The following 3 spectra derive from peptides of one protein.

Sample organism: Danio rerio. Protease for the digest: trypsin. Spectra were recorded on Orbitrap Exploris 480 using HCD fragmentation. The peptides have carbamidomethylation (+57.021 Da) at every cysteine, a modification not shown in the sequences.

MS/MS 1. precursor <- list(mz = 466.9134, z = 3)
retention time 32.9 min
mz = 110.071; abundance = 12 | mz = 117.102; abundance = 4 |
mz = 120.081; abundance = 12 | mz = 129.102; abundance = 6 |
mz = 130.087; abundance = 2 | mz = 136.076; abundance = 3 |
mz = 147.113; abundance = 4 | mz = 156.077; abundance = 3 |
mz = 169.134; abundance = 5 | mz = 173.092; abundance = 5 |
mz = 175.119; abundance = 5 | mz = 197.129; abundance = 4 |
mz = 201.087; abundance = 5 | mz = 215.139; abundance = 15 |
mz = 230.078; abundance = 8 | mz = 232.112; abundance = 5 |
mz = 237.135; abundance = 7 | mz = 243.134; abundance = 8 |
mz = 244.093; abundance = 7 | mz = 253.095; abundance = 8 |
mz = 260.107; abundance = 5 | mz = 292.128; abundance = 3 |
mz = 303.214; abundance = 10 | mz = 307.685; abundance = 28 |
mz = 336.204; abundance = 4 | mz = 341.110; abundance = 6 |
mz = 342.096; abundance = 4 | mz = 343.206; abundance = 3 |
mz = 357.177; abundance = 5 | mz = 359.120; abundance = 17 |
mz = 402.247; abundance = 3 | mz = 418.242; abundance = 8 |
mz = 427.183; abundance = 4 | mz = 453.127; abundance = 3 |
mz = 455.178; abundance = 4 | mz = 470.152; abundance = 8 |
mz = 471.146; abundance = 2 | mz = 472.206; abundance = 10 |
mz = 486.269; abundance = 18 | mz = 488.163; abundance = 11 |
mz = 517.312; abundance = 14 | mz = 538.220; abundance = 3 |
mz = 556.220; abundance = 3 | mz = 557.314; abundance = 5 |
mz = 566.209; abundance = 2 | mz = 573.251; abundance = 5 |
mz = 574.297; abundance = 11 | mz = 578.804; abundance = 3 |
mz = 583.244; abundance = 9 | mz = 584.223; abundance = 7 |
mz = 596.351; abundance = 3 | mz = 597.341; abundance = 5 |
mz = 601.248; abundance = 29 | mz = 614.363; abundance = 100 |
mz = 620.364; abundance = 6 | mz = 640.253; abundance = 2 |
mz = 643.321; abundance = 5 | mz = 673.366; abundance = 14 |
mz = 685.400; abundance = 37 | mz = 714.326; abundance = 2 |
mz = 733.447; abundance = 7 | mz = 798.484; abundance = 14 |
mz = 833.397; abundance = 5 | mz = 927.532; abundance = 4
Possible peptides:
1. IEDNELAPVDRK, almost certain, 99%
Ions assigned:
mz = 110.071; abundance = 12; id = ? | mz = 117.102; abundance = 4; id = ? |
mz = 120.081; abundance = 12; id = ? | mz = 129.102; abundance = 6; id = y1-H2O+ |
mz = 130.087; abundance = 2; id = y1-NH3+ | mz = 136.076; abundance = 3; id = ? |
mz = 147.113; abundance = 4; id = y1+ | mz = 156.077; abundance = 3; id = ? |
mz = 169.134; abundance = 5; id = internal PV-CO | mz = 173.092; abundance = 5; id = ? |
mz = 175.119; abundance = 5; id = ? | mz = 197.129; abundance = 4; id = internal PV |
mz = 201.087; abundance = 5; id = ? | mz = 215.139; abundance = 15; id = a2+ |
mz = 230.078; abundance = 8; id = internal DN | mz = 232.112; abundance = 5; id = ? |
mz = 237.135; abundance = 7; id = ? | mz = 243.134; abundance = 8; id = b2+ |
mz = 244.093; abundance = 7; id = internal NE | mz = 253.095; abundance = 8; id = ? |
mz = 260.107; abundance = 5; id = ? | mz = 292.128; abundance = 3; id = ? |
mz = 303.214; abundance = 10; id = y2+ | mz = 307.685; abundance = 28; id = y5++ |
mz = 336.204; abundance = 4; id = ? | mz = 341.110; abundance = 6; id = internal EDN-H2O |
mz = 342.096; abundance = 4; id = ? | mz = 343.206; abundance = 3; id = y6++ |
mz = 357.177; abundance = 5; id = internal NEL | mz = 359.120; abundance = 17; id = internal EDN |
mz = 402.247; abundance = 3; id = ? | mz = 418.242; abundance = 8; id = y3+ |
mz = 427.183; abundance = 4; id = ? | mz = 453.127; abundance = 3; id = ? |
mz = 455.178; abundance = 4; id = b4-NH3+ | mz = 470.152; abundance = 8; id = ? |
mz = 471.146; abundance = 2; id = ? | mz = 472.206; abundance = 10; id = b4+ |
mz = 486.269; abundance = 18; id = ? | mz = 488.163; abundance = 11; id = internal EDNE |
mz = 517.312; abundance = 14; id = y4+ | mz = 538.220; abundance = 3; id = ? |
mz = 556.220; abundance = 3; id = ? | mz = 557.314; abundance = 5; id = ? |
mz = 566.209; abundance = 2; id = ? | mz = 573.251; abundance = 5; id = a5+ |
mz = 574.297; abundance = 11; id = ? | mz = 578.804; abundance = 3; id = y10++ |
mz = 583.244; abundance = 9; id = b5-H2O+ | mz = 584.223; abundance = 7; id = b5-NH3+ |
mz = 596.351; abundance = 3; id = y5-H2O+ | mz = 597.341; abundance = 5; id = y5-NH3+ |
mz = 601.248; abundance = 29; id = b5+ | mz = 614.363; abundance = 100; id = y5+ |
mz = 620.364; abundance = 6; id = ? | mz = 640.253; abundance = 2; id = ? |
mz = 643.321; abundance = 5; id = y11++ | mz = 673.366; abundance = 14; id = ? |
mz = 685.400; abundance = 37; id = y6+ | mz = 714.326; abundance = 2; id = b6+ |
mz = 733.447; abundance = 7; id = ? | mz = 798.484; abundance = 14; id = y7+ |
mz = 833.397; abundance = 5; id = ? | mz = 927.532; abundance = 4; id = y8+

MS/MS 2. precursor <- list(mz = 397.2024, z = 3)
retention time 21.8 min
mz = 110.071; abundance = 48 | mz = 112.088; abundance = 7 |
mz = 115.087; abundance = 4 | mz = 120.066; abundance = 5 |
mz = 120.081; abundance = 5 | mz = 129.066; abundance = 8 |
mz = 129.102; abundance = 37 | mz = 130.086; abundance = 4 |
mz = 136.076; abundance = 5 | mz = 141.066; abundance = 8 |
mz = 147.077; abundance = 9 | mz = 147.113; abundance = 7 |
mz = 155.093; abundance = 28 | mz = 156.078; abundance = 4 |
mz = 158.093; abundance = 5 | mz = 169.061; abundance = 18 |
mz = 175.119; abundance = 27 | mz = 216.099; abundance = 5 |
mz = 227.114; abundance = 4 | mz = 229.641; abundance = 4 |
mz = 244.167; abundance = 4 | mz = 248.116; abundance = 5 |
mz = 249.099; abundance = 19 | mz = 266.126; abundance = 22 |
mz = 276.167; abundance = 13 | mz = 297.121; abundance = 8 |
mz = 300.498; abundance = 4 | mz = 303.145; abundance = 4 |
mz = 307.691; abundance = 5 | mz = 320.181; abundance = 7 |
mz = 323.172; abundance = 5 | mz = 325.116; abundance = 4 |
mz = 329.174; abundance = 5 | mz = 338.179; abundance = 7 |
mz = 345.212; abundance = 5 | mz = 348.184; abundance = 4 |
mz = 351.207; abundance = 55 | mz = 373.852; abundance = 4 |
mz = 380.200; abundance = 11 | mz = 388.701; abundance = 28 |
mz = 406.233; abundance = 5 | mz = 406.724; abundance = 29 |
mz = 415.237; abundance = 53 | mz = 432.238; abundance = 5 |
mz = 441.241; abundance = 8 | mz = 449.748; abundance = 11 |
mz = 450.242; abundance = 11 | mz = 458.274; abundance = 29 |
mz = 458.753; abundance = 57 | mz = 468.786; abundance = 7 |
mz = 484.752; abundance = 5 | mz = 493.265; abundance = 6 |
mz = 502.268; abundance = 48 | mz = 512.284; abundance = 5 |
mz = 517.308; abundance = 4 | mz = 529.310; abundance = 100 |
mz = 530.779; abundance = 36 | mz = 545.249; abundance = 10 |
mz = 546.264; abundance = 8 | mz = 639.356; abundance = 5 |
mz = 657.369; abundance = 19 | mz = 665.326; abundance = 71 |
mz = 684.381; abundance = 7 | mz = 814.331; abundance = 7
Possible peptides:
1. EGSSQSRPSVR, almost certain, 99%
Ions assigned:
mz = 110.071; abundance = 48; id = ? | mz = 112.088; abundance = 7; id = imm R-NH3 |
mz = 115.087; abundance = 4; id = ? | mz = 120.066; abundance = 5; id = ? |
mz = 120.081; abundance = 5; id = ? | mz = 129.066; abundance = 8; id = ? |
mz = 129.102; abundance = 37; id = ? | mz = 130.086; abundance = 4; id = ? |
mz = 136.076; abundance = 5; id = ? | mz = 141.066; abundance = 8; id = ? |
mz = 147.077; abundance = 9; id = ? | mz = 147.113; abundance = 7; id = ? |
mz = 155.093; abundance = 28; id = ? | mz = 156.078; abundance = 4; id = ? |
mz = 158.093; abundance = 5; id = y1-NH3+ | mz = 169.061; abundance = 18; id = b2-H2O+ |
mz = 175.119; abundance = 27; id = y1+ | mz = 216.099; abundance = 5; id = internal SQ |
mz = 227.114; abundance = 4; id = ? | mz = 229.641; abundance = 4; id = y4++ |
mz = 244.167; abundance = 4; id = ? | mz = 248.116; abundance = 5; id = ? |
mz = 249.099; abundance = 19; id = ? | mz = 266.126; abundance = 22; id = ? |
mz = 276.167; abundance = 13; id = ? | mz = 297.121; abundance = 8; id = ? |
mz = 300.498; abundance = 4; id = ? | mz = 303.145; abundance = 4; id = ? |
mz = 307.691; abundance = 5; id = y5++ | mz = 320.181; abundance = 7; id = ? |
mz = 323.172; abundance = 5; id = ? | mz = 325.116; abundance = 4; id = ? |
mz = 329.174; abundance = 5; id = ? | mz = 338.179; abundance = 7; id = ? |
mz = 345.212; abundance = 5; id = ? | mz = 348.184; abundance = 4; id = ? |
mz = 351.207; abundance = 55; id = y6++ | mz = 373.852; abundance = 4; id = ? |
mz = 380.200; abundance = 11; id = ? | mz = 388.701; abundance = 28; id = ? |
mz = 406.233; abundance = 5; id = y7-H2O++ | mz = 406.724; abundance = 29; id = y7-NH3++ |
mz = 415.237; abundance = 53; id = y7++ | mz = 432.238; abundance = 5; id = ? |
mz = 441.241; abundance = 8; id = ? | mz = 449.748; abundance = 11; id = y8-H2O++ |
mz = 450.242; abundance = 11; id = y8-NH3++ | mz = 458.274; abundance = 29; id = y4+ |
mz = 458.753; abundance = 57; id = y8++ | mz = 468.786; abundance = 7; id = ? |
mz = 484.752; abundance = 5; id = ? | mz = 493.265; abundance = 6; id = y9-H2O++ |
mz = 502.268; abundance = 48; id = y9++ | mz = 512.284; abundance = 5; id = ? |
mz = 517.308; abundance = 4; id = ? | mz = 529.310; abundance = 100; id = ? |
mz = 530.779; abundance = 36; id = y10++ | mz = 545.249; abundance = 10; id = ? |
mz = 546.264; abundance = 8; id = ? | mz = 639.356; abundance = 5; id = ? |
mz = 657.369; abundance = 19; id = ? | mz = 665.326; abundance = 71; id = ? |
mz = 684.381; abundance = 7; id = y6-NH3+ | mz = 814.331; abundance = 7; id = ?

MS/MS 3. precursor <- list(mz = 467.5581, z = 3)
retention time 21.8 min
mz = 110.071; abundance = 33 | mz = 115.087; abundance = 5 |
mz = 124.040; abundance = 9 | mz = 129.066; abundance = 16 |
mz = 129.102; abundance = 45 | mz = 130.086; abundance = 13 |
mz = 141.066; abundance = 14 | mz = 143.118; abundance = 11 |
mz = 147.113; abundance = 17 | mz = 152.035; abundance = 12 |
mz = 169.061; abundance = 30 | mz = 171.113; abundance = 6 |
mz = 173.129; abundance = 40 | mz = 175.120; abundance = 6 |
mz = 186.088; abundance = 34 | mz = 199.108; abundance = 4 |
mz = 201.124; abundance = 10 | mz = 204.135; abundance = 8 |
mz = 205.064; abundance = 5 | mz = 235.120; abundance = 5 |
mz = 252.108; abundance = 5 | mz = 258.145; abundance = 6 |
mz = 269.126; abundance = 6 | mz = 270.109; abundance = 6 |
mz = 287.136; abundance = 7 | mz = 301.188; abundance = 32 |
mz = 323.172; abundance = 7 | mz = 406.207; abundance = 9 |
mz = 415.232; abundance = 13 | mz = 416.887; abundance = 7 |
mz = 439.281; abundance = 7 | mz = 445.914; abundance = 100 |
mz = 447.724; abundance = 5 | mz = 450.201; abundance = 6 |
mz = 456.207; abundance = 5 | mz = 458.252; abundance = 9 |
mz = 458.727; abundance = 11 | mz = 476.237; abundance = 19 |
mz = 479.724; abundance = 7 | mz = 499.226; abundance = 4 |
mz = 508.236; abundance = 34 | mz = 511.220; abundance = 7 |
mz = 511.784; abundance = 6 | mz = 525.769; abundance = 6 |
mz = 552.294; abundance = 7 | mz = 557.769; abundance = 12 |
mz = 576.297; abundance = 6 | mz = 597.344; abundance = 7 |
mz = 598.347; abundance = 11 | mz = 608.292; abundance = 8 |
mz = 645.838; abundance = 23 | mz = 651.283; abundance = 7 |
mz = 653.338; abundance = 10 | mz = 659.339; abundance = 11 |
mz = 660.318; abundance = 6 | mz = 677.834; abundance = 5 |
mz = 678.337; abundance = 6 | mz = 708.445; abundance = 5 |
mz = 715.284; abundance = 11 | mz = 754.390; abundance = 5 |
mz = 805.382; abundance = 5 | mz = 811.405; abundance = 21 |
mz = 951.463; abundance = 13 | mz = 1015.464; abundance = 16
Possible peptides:
1. GQTVGM[Oxidation]GTTHNPGK, almost certain, 99%
Ions assigned:
mz = 110.071; abundance = 33; id = imm H | mz = 115.087; abundance = 5; id = ? |
mz = 124.040; abundance = 9; id = ? | mz = 129.066; abundance = 16; id = ? |
mz = 129.102; abundance = 45; id = y1-H2O+ | mz = 130.086; abundance = 13; id = y1-NH3+ |
mz = 141.066; abundance = 14; id = ? | mz = 143.118; abundance = 11; id = ? |
mz = 147.113; abundance = 17; id = y1+ | mz = 152.035; abundance = 12; id = ? |
mz = 169.061; abundance = 30; id = b2-NH3+ | mz = 171.113; abundance = 6; id = ? |
mz = 173.129; abundance = 40; id = ? | mz = 175.120; abundance = 6; id = ? |
mz = 186.088; abundance = 34; id = b2+ | mz = 199.108; abundance = 4; id = ? |
mz = 201.124; abundance = 10; id = ? | mz = 204.135; abundance = 8; id = y2+ |
mz = 205.064; abundance = 5; id = ? | mz = 235.120; abundance = 5; id = ? |
mz = 252.108; abundance = 5; id = ? | mz = 258.145; abundance = 6; id = internal TVG |
mz = 269.126; abundance = 6; id = b3-H2O+ | mz = 270.109; abundance = 6; id = b3-NH3+ |
mz = 287.136; abundance = 7; id = b3+ | mz = 301.188; abundance = 32; id = y3+ |
mz = 323.172; abundance = 7; id = ? | mz = 406.207; abundance = 9; id = y8++ |
mz = 415.232; abundance = 13; id = y4+ | mz = 416.887; abundance = 7; id = ? |
mz = 439.281; abundance = 7; id = ? | mz = 445.914; abundance = 100; id = ? |
mz = 447.724; abundance = 5; id = y9-CH4SO++ | mz = 450.201; abundance = 6; id = ? |
mz = 456.207; abundance = 5; id = ? | mz = 458.252; abundance = 9; id = ? |
mz = 458.727; abundance = 11; id = ? | mz = 476.237; abundance = 19; id = y10-CH4SO++ |
mz = 479.724; abundance = 7; id = y9++ | mz = 499.226; abundance = 4; id = y10-H2O++ |
mz = 508.236; abundance = 34; id = y10++ | mz = 511.220; abundance = 7; id = ? |
mz = 511.784; abundance = 6; id = ? | mz = 525.769; abundance = 6; id = y11-CH4SO++ |
mz = 552.294; abundance = 7; id = y5+ | mz = 557.769; abundance = 12; id = y11++ |
mz = 576.297; abundance = 6; id = y12-CH4SO++ | mz = 597.344; abundance = 7; id = ? |
mz = 598.347; abundance = 11; id = ? | mz = 608.292; abundance = 8; id = y12++ |
mz = 645.838; abundance = 23; id = ? | mz = 651.283; abundance = 7; id = ? |
mz = 653.338; abundance = 10; id = y6+ | mz = 659.339; abundance = 11; id = ? |
mz = 660.318; abundance = 6; id = ? | mz = 677.834; abundance = 5; id = ? |
mz = 678.337; abundance = 6; id = ? | mz = 708.445; abundance = 5; id = ? |
mz = 715.284; abundance = 11; id = ? | mz = 754.390; abundance = 5; id = y7+ |
mz = 805.382; abundance = 5; id = ? | mz = 811.405; abundance = 21; id = y8+ |
mz = 951.463; abundance = 13; id = y10-CH4SO+ | mz = 1015.464; abundance = 16; id = y10+

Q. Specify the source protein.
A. Villin-1 (vil1, F1QVU3).

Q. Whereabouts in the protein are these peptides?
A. GQTVGMGTTHNPGK (355-368), IEDNELAPVDRK (407-418), EGSSQSRPSVR (508-518).

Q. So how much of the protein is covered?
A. 37 of the 834 residues, or 4%.